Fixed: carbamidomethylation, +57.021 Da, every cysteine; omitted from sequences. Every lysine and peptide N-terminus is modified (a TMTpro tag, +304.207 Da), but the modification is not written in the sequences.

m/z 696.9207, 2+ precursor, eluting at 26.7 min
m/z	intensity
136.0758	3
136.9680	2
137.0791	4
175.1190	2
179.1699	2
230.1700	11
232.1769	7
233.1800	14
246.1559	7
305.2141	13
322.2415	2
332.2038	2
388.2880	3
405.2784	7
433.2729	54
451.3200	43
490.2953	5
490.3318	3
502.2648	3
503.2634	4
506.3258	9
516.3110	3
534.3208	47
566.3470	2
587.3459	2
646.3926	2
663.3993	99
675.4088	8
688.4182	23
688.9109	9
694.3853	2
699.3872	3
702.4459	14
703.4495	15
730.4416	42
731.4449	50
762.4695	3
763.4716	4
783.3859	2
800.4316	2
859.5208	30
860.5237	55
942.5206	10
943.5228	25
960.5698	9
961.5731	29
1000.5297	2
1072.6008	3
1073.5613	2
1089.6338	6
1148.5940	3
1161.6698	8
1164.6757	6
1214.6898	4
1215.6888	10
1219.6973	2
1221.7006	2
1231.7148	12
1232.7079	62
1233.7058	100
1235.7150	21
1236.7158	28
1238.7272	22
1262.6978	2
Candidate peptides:
1. QTPVPDK | 0.99
PTMs: only the fixed ones
Molecular formula: C50[13C]14H107N11[15N]4O18
Explained intensity: 39%
Cleavages seen: 6 of 6
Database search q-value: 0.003
Source protein: Kinesin-like protein KIF3A (Kif3a, P28741)
Position in protein: 634-640
Measured neutral mass: 1391.827 Da
Peaks accounted for:
- cleaved tag, 305.21
- a1, 405.28
- b1, 433.27
- y1, 451.32
- a2, 506.33
- b2-H2O, 516.31
- b2, 534.32
- y2, 566.35
- y3, 663.40
- a4, 702.45
- b4, 730.44
- y4, 762.47
- y5, 859.52
- b6, 942.52
- y6, 960.57

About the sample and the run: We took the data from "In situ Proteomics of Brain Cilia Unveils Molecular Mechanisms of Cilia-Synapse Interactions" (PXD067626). Organism of origin: Mus musculus. Sample details: extract: streptavidin-enriched biotinylated proteins; fraction: fraction 5. Digestion protease: trypsin. These are HCD spectra.